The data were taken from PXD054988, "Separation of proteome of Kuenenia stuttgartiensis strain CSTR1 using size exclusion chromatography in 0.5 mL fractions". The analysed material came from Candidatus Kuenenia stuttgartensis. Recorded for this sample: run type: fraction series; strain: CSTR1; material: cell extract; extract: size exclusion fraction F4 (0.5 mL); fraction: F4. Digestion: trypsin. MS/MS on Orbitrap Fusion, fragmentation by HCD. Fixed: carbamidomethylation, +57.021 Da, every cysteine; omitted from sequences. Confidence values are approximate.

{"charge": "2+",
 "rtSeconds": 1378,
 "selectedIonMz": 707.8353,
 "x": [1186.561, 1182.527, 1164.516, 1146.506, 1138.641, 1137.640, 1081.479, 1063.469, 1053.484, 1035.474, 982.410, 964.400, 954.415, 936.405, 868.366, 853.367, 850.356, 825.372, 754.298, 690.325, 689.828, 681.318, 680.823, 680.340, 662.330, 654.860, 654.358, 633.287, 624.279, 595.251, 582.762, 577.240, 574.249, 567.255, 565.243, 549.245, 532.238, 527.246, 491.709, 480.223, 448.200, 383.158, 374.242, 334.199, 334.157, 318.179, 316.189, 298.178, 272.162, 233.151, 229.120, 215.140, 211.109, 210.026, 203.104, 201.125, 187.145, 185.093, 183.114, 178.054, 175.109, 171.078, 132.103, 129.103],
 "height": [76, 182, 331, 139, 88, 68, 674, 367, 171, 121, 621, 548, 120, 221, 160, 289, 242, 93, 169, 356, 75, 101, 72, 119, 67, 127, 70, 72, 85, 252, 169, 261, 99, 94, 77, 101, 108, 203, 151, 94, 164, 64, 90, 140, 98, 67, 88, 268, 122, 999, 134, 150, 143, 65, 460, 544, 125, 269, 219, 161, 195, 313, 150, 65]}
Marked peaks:
  233.151 y2
  1081.479 b10
  982.410 b9
  964.400 b9-H2O
  201.125 a2
  203.104 internal TT
  1063.469 b10-H2O
  690.325 b7-H2O
  1164.516 b11-H2O
  185.093 internal TT-H2O
  577.240 b6-H2O
  595.251 b6
  850.356 b8-H2O
  175.109 internal TT-CO
  1182.527 b11
  1053.484 a10
  582.762 b11-H2O++
  868.366 b8
  491.709 b9++
  215.140 y2-H2O
  132.103 y1
  211.109 b2-H2O
  334.199 y3
  229.120 b2
  954.415 a9
  532.238 b10-H2O++
  567.255 a6
  316.189 y3-H2O
  1186.561 y11
  633.287 b12-H2O++
  383.158 b4-H2O
Candidate sequences:
1. EVGDGHICNVTTL [very strong, 99%]
Calculated mass: 1413.6558 Da; Precursor mass error: +0.2 ppm; Neutral mass: 1413.656 Da; Termini: one end was not made by the enzyme; Stretches of unproven order: E1-V2, G3-H6, I7-C8